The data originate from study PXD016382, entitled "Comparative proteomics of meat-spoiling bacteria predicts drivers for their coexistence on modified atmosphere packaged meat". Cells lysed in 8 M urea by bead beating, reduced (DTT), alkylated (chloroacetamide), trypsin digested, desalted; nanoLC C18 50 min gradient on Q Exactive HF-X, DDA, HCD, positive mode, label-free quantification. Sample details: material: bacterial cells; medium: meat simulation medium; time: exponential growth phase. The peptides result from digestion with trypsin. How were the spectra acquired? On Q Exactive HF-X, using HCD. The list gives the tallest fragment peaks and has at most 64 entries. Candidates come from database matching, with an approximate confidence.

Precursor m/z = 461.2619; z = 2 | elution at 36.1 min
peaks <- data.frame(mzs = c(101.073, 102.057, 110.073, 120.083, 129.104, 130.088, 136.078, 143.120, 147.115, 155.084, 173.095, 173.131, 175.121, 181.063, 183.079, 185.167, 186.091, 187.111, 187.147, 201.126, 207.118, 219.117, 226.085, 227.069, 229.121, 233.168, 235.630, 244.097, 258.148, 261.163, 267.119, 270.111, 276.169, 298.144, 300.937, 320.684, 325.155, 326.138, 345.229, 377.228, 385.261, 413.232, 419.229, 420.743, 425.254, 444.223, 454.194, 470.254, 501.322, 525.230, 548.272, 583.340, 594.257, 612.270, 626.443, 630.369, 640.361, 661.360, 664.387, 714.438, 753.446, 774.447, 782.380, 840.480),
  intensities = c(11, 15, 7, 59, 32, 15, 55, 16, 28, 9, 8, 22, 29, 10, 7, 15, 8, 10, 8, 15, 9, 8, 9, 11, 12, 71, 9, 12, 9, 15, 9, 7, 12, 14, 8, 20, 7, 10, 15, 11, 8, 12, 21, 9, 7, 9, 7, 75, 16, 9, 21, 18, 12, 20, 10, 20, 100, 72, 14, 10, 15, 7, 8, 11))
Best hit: FIIESGQK
How sure: 99%
Molecular formula: C42H68N10O13 | Monoisotopic mass: 920.4967 Da | Matched intensity: 32% | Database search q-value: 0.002 | Measured neutral mass: 920.509 Da
Peak assignments: [(661.360, "y6"), (233.168, "a2"), (120.083, "F immonium"), (129.104, "y1-H2O"), (147.115, "y1"), (419.229, "y4"), (548.272, "y5"), (130.088, "y1-NH3"), (261.163, "b2"), (102.057, "E immonium"), (101.073, "Q immonium"), (258.148, "y2-NH3"), (774.447, "y7")]
Probable second peptide in the scan: QDVEASIGIGHTR (3+), giving y1 175.121, b2 244.097, y2 276.169, y3 413.232, y4 470.254, y5 583.340, y6 640.361, y7 753.446, y8 840.480